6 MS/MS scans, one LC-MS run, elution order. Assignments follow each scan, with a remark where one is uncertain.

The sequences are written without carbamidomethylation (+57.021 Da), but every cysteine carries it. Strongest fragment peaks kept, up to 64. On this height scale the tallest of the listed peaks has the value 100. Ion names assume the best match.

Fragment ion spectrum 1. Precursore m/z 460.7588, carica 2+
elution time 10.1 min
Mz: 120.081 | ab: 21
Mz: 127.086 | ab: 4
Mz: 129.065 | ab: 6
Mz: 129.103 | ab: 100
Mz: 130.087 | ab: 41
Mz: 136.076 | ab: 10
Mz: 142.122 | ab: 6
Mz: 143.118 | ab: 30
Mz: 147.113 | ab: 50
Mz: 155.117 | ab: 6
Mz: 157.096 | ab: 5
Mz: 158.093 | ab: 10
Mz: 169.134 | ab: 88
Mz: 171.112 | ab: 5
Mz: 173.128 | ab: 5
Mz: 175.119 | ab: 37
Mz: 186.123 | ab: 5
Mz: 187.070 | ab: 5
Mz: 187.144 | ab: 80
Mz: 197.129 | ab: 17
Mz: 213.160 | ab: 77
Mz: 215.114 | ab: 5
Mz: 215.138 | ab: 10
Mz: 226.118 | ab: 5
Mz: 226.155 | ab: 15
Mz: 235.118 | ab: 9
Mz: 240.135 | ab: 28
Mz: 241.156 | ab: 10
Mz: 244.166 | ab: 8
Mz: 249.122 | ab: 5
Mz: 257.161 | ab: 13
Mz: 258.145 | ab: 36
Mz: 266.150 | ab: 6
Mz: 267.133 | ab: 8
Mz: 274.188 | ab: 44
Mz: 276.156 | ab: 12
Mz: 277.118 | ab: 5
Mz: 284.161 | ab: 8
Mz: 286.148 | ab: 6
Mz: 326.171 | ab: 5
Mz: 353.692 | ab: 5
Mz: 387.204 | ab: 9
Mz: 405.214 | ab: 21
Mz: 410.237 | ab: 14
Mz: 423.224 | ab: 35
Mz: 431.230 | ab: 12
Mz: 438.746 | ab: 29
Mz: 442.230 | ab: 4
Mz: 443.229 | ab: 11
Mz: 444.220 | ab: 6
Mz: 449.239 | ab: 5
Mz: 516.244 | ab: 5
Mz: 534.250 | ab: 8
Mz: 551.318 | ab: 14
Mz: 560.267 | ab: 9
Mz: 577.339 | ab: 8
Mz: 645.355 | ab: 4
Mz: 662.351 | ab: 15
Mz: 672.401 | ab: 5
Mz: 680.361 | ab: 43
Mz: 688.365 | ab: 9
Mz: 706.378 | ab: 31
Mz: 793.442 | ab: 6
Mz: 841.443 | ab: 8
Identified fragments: 147.113 y1 +K, 276.156 y2 +E, 423.224 y3 +F, 551.318 y4 +K, 680.361 y5 +E, 793.442 y6 +I, 241.156 b2 +(+26.02)-TI, 645.355 b5 +EKF, 129.103 y1-18, 130.087 y1-17, 258.145 y2-18, 405.214 y3-18, 662.351 y5-18, 213.160 a2, 120.081 imm. F
First choice: (+26.02)-TIEKFEK
Estimated probability: 70%
Also possible: none

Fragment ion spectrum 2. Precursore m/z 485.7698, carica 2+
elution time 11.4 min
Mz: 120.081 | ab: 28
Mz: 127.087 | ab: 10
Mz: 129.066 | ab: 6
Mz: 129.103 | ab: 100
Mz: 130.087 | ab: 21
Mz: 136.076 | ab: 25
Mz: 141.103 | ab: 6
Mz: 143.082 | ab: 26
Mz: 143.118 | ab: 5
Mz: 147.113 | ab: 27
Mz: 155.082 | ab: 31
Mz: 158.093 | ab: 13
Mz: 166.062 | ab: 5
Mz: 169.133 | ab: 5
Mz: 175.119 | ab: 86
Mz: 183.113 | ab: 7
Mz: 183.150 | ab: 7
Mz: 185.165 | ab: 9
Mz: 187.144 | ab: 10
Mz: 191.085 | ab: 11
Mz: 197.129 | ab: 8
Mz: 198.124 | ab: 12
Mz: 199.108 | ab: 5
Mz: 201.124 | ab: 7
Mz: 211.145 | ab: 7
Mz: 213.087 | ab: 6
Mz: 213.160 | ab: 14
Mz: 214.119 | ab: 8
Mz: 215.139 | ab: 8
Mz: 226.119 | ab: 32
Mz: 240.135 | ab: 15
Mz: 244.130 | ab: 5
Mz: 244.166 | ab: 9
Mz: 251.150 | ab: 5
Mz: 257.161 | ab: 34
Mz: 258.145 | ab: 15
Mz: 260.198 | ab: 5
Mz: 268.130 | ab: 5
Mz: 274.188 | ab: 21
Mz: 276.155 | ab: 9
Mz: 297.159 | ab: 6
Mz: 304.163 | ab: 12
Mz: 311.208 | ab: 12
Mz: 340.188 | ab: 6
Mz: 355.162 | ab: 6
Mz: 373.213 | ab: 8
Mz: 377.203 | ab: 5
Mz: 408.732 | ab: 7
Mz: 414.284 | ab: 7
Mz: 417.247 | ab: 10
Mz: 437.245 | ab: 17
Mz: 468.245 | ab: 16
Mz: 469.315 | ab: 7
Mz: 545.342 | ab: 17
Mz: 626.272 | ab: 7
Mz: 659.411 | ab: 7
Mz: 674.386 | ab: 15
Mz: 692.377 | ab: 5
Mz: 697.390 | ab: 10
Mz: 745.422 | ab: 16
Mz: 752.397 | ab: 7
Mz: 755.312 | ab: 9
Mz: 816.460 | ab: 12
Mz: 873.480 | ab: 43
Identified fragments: 175.119 y1 +R, 304.163 y2 +E, 417.247 y3 +I, 545.342 y4 +K, 674.386 y5 +E, 745.422 y6 +A, 373.213 y6(2+), 816.460 y7 +A, 408.732 y7(2+), 873.480 y8 +G, 437.245 y8(2+), 155.082 b2 +PG, 226.119 b3 +A, 297.159 b4 +A, 158.093 y1-17, 127.087 a2, 198.124 a3
First choice: PGAAEKIER
Estimated probability: 99%
Also possible: none
Theoretical neutral mass: 969.5243 Da
Bond coverage: 8 of 8
Protein match: Septin-2 (SEPTIN2, Q15019)
Position in protein: 69-77

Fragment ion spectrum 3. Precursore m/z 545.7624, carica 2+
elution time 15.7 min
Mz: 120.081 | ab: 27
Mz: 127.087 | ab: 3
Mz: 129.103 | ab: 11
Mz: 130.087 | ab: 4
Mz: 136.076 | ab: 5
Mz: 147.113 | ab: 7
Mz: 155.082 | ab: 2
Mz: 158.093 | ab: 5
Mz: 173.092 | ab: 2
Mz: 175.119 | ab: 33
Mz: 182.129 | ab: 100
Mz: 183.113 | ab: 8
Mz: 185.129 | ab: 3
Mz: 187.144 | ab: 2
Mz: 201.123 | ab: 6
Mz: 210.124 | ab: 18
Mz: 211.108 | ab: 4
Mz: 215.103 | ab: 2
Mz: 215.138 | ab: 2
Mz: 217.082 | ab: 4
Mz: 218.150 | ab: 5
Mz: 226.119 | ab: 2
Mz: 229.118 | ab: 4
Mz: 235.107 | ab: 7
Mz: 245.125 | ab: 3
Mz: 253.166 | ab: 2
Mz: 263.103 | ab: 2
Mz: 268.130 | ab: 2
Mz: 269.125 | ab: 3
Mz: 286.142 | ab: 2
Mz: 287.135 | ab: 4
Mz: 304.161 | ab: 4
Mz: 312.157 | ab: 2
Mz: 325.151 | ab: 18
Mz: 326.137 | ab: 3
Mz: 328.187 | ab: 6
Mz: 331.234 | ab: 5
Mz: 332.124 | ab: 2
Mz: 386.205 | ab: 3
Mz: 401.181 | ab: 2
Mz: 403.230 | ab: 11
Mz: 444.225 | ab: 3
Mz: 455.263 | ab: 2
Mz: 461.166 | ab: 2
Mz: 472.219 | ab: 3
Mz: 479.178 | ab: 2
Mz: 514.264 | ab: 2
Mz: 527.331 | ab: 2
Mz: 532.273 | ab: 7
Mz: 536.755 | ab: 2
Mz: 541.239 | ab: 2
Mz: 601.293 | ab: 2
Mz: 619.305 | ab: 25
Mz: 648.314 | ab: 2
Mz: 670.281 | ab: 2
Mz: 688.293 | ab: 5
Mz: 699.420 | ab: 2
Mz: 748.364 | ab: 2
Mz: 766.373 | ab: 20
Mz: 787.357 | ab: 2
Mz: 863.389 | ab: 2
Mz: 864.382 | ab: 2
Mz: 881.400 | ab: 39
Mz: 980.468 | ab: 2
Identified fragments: none
First choice: unknown

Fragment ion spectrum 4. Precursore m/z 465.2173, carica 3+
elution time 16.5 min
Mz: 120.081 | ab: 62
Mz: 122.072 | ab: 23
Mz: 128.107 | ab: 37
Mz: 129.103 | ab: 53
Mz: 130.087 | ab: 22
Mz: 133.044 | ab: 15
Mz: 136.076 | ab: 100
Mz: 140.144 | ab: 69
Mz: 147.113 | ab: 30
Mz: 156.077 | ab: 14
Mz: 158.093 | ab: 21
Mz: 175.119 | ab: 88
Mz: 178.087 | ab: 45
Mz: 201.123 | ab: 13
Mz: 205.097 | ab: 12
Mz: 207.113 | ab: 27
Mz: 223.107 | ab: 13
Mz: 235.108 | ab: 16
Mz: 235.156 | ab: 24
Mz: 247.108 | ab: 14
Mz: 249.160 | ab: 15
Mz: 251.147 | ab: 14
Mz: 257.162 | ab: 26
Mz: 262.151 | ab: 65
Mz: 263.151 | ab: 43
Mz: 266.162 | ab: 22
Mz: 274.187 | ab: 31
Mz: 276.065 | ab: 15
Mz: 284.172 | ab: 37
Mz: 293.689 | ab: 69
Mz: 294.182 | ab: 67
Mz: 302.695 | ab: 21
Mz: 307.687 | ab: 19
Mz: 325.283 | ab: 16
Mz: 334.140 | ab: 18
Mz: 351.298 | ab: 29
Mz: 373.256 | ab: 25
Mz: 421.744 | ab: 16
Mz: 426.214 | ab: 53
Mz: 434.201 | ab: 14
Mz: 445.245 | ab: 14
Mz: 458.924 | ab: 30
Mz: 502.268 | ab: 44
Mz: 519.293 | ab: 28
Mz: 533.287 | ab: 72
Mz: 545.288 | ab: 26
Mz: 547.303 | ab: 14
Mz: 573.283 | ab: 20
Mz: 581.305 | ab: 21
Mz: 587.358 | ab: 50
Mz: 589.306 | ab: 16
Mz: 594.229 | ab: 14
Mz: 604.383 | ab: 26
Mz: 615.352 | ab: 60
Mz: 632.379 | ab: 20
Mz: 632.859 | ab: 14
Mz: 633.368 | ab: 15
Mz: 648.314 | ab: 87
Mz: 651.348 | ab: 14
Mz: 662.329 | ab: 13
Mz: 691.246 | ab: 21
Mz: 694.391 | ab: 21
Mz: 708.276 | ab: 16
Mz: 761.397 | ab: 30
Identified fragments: 147.113 y1 +K, 284.172 y2 +H, 589.306 y5 +SAF, 334.140 b2 +(+42.01)-YQ, 129.103 y1-18, 130.087 y1-17, 266.162 y2-18, 178.087 a1, 120.081 imm. F, 136.076 imm. Y
First choice: (+42.01)-YQEGGVESAFHK
Estimated probability: 40%
Also possible: none

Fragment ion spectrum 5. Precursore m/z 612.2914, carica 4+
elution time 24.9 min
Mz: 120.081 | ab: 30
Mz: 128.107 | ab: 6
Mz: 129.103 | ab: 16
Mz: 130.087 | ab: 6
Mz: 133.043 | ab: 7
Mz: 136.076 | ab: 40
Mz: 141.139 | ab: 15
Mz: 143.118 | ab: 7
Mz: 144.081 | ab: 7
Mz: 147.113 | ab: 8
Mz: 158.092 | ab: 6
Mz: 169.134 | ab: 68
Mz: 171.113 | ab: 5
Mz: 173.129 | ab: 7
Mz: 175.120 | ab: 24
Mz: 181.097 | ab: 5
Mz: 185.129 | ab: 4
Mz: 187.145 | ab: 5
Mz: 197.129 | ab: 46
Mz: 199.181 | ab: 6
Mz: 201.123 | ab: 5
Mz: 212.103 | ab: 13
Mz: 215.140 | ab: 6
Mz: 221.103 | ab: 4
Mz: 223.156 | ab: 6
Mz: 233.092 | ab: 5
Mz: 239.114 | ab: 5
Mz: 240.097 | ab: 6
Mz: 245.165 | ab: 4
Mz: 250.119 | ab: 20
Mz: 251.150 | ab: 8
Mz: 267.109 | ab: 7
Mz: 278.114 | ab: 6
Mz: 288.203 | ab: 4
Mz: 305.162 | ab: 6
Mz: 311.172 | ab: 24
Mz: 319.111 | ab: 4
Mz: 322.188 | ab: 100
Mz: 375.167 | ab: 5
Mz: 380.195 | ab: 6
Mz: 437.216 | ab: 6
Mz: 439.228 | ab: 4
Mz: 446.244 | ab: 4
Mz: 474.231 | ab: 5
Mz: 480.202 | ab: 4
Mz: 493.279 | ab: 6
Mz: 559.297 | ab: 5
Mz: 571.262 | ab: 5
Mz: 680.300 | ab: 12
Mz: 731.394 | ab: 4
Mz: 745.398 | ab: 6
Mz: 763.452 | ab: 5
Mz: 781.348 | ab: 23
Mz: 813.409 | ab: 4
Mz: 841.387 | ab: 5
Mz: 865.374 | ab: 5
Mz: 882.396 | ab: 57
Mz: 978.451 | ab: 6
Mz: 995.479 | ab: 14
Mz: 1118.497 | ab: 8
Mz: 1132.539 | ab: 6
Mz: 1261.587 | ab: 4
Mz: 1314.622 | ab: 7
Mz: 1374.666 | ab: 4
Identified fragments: 175.120 y1 +R, 322.188 y2 +F, 437.216 y3 +D, 680.300 y5 +NE, 781.348 y6 +T, 882.396 y7 +T, 995.479 y8 +I, 1132.539 y9 +H, 1261.587 y10 +E, 1374.666 y11 +L, 197.129 b2 +(+26.02)-VA, 311.172 b3 +N, 474.231 b4 +Y, 480.202 b8(2+), 1314.622 b11 +LLE, 158.092 y1-17, 305.162 y2-17, 865.374 y7-17, 978.451 y8-17, 169.134 a2, 446.244 a4, 187.145 int. IT-28, 215.140 int. IT, 221.103 int. TH-18, 223.156 int. HL-28, 239.114 int. TH, 250.119 int. NY-28, 251.150 int. HL, 267.109 int. EH, 278.114 int. NY, 380.195 int. LEH, 439.228 int. STHL, 493.279 int. HLLE, 120.081 imm. F, 133.043 imm. C(cam), 136.076 imm. Y
First choice: (+26.02)-VANYCSTHLLEHITTNEDFR
Estimated probability: 85%
Also possible: none
Theoretical neutral mass: 2445.1383 Da
Bond coverage: 14 of 19
Protein match: Protein phosphatase 1B (PPM1B, O75688)
Position in protein: 67-86

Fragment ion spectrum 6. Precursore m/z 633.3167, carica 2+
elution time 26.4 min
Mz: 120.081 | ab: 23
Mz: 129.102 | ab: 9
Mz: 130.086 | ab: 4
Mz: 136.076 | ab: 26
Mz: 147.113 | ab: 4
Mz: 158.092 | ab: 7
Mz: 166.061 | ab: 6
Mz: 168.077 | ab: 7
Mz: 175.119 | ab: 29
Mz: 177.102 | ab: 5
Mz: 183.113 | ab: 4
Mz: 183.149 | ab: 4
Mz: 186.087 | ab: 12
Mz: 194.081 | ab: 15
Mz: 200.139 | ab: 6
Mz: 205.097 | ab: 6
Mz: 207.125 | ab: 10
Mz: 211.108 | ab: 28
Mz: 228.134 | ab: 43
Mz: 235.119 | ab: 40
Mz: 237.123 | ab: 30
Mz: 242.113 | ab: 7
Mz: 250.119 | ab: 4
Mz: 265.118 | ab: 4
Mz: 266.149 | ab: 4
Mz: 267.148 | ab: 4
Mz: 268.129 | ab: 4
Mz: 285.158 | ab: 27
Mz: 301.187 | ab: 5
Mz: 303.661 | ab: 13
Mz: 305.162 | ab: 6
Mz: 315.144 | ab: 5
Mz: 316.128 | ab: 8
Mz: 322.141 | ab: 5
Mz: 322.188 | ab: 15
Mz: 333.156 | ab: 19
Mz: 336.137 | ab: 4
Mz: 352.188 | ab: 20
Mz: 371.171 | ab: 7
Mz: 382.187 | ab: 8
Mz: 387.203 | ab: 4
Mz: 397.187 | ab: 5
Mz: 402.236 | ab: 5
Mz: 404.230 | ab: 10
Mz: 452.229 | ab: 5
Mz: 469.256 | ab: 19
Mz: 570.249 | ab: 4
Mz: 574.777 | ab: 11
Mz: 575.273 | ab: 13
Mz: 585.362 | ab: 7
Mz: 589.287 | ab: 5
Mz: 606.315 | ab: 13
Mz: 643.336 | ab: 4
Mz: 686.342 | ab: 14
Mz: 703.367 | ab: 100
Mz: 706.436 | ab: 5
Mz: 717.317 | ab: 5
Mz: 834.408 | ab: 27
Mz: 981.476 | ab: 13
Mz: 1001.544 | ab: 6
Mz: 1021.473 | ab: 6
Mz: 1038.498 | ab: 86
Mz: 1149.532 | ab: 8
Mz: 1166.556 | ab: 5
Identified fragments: 175.119 y1 +R, 322.188 y2 +F, 469.256 y3 +F, 606.315 y4 +H, 703.367 y5 +P, 352.188 y5(2+), 834.408 y6 +M, 981.476 y7 +F, 1038.498 y8 +G, 1166.556 y9 +Q, 228.134 b2 +VQ, 285.158 b3 +G, 158.092 y1-17, 305.162 y2-17, 452.229 y3-17, 589.287 y4-17, 686.342 y5-17, 1021.473 y8-17, 1149.532 y9-17, 575.273 y9-17(2+), 211.108 b2-17, 267.148 b3-18, 268.129 b3-17, 200.139 a2, 177.102 int. GF-28, 186.087 int. QG, 205.097 int. GF, 207.125 int. PH-28, 235.119 int. PH, 333.156 int. QGF, 336.137 int. GFM, 382.187 int. PHF, 120.081 imm. F
First choice: VQGFMPHFFR
Estimated probability: 99%
Also possible: none
Theoretical neutral mass: 1264.6175 Da
Bond coverage: 9 of 9
Protein match: Plasminogen activator inhibitor 1 (SERPINE1, P05121)
Position in protein: 129-138

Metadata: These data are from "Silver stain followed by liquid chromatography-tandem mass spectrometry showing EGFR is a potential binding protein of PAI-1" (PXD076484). The analysed material came from Homo sapiens. The study sought proteins binding plasminogen activator inhibitor-1 (PAI-1, SERPINE1) in human pancreatic ductal adenocarcinoma cells. Flag-tagged PAI-1 was immunoprecipitated from Panc-1 cells, separated by gel with silver staining, and analysed by LC-MS/MS; EGFR emerged as a candidate binding partner. Conditions of this sample: strain: Panc-1; material: pancreatic ductal adenocarcinoma cells; treatment: pull-down with bait Flag-PAI-1; extract: anti-Flag immunoprecipitate. Protease for the digest: trypsin. The instrument was Q Exactive Plus, and the fragmentation method was HCD.